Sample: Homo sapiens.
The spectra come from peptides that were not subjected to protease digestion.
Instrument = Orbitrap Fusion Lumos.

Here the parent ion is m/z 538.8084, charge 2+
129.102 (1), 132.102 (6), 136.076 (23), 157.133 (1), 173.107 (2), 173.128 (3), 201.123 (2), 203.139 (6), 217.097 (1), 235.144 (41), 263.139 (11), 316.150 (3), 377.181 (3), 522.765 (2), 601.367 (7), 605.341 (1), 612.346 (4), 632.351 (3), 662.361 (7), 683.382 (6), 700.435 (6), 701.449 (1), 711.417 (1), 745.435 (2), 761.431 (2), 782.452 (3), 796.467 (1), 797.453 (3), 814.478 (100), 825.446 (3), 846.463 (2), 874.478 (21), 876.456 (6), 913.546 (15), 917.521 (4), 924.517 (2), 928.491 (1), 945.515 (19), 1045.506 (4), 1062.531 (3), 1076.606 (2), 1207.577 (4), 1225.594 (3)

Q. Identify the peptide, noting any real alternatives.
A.
#1 YVNVRLEAI - firm

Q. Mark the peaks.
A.
132.102 y1
203.139 y2
601.367 y5
700.435 y6
814.478 y7
913.546 y8
263.139 b2
377.181 b3
632.351 b5
745.435 b6
874.478 b7
945.515 b8
796.467 y7-H2O
797.453 y7-NH3
928.491 b8-NH3
235.144 a2
917.521 a8
1076.606 p
136.076 imm Y

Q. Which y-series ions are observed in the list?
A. y1, y2, y5, y6, y7 and y8.

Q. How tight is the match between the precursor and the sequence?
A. A theoretical m/z of 538.8086 puts the error at -0.3 ppm.